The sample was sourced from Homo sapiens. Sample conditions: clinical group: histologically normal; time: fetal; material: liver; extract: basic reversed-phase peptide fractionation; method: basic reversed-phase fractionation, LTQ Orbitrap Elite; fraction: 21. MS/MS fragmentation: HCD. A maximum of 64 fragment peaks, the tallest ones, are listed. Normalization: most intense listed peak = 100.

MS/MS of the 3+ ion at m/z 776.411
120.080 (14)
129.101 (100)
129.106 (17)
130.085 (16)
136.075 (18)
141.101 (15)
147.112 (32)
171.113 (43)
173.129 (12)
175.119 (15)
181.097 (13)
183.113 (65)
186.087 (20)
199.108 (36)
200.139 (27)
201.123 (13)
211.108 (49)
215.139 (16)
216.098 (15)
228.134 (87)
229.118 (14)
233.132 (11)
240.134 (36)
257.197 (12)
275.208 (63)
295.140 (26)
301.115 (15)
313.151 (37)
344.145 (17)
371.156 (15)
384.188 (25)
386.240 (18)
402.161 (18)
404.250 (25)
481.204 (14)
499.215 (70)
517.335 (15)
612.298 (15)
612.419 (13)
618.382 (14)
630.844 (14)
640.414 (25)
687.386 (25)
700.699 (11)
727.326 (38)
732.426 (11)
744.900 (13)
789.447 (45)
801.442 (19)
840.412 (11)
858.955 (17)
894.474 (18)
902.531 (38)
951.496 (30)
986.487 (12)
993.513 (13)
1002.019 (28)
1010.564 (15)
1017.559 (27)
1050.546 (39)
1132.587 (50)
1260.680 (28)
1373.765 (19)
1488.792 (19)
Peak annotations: {"y1": 147.112, "y2": 275.208, "y3": 404.250, "y4": 517.335, "y5": 618.382, "y6": 732.426, "y7": 789.447, "y8": 902.531, "y9": 1017.559, "y10": 1132.587, "y11": 1260.680, "y11++": 630.844, "y12": 1373.765, "y12++": 687.386, "y13": 1488.792, "y13++": 744.900, "y14++": 801.442, "y15++": 858.955, "y16++": 894.474, "y17++": 951.496, "y18++": 1002.019, "y19++": 1050.546, "y19+++": 700.699, "b2": 228.134, "y1-H2O": 129.101, "y1-NH3": 130.085, "y2-H2O": 257.197, "y3-H2O": 386.240, "y18-NH3++": 993.513, "b2-NH3": 211.108, "a2": 200.139, "int. LG": 171.113, "int. PT-H2O": 181.097, "int. NA": 186.087, "int. PT": 199.108, "int. DI-CO": 201.123, "int. TL": 215.139, "int. TN": 216.098, "int. DI": 229.118, "int. NPT-H2O": 295.140, "int. NAD": 301.115, "int. NPT": 313.151, "int. DID": 344.145, "int. PTNA": 384.188, "int. TNAD": 402.161, "int. PTNAD": 499.215, "int. PTNADI": 612.298}
Top candidate: INPTNADIDLKDDLGNTLEKK
Est. probability: 99%
Chemical formula: C99H167N27O37
Theoretical neutral mass: 2326.2016 Da
Matched intensity: 79%
Cleavages seen: 19 of 20
Residues the ladder does not order: I1-N2